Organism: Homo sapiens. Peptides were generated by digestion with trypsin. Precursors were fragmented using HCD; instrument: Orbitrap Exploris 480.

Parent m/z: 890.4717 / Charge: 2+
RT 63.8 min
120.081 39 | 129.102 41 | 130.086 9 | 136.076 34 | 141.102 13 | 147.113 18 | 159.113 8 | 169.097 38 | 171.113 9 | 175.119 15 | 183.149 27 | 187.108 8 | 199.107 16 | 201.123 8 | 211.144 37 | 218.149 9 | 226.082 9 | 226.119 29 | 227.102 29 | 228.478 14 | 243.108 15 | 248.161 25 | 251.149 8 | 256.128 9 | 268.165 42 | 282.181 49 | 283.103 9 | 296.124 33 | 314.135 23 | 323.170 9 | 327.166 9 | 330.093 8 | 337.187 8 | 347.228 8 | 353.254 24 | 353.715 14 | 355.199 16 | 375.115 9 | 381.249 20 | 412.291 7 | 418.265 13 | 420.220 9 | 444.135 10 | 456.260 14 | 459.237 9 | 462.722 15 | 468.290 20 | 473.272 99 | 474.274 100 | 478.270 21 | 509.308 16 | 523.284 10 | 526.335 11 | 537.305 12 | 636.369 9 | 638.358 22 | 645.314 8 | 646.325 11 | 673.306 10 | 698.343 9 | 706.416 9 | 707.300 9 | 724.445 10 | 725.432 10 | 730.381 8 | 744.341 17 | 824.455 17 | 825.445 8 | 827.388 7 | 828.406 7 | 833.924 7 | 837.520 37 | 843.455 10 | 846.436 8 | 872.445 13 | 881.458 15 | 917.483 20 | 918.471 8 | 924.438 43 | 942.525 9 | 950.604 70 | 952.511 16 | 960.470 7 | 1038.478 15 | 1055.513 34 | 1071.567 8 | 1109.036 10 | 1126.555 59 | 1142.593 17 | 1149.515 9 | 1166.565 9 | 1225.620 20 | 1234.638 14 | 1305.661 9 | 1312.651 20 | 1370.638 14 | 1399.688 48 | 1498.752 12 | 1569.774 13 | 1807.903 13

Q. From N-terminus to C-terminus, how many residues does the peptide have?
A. The peptide is 19 residues long.

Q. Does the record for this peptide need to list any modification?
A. No, none to report.

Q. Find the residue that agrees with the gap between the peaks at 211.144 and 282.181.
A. The residue matching the gap of 71.037 is alanine (A), residue mass 71.037.

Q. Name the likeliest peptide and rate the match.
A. LPAVSSVACGASVGYAVTK (firm)

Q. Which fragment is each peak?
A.
- 129.102: y1-H2O
- 130.086: y1-NH3
- 136.076: Imm-Y
- 147.113: y1
- 183.149: a2
- 211.144: b2
- 248.161: y2
- 268.165: internal PAV
- 282.181: b3
- 347.228: y3
- 353.254: a4
- 355.199: internal PAVS
- 381.249: b4
- 418.265: y4
- 468.290: b5
- 537.305: b6-H2O
- 636.369: b7-H2O
- 638.358: y6
- 725.432: b8
- 824.455: y8
- 833.924: y18++
- 881.458: precursor-H2O++
- 952.511: y10
- 1038.478: y11-NH3
- 1055.513: y11
- 1126.555: y12
- 1142.593: b13
- 1225.620: y13
- 1312.651: y14
- 1399.688: y15
- 1498.752: y16
- 1569.774: y17

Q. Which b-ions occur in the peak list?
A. b2, b3, b4, b5, b8 and b13.

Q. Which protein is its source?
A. Regulator of chromosome condensation (RCC1, P18754), residues 344 to 362.

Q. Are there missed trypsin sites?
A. Missed sites: 0.

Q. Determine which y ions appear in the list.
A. y1, y2, y3, y4, y6, y8, y10, y11, y12, y13, y14, y15, y16, y17 and y18.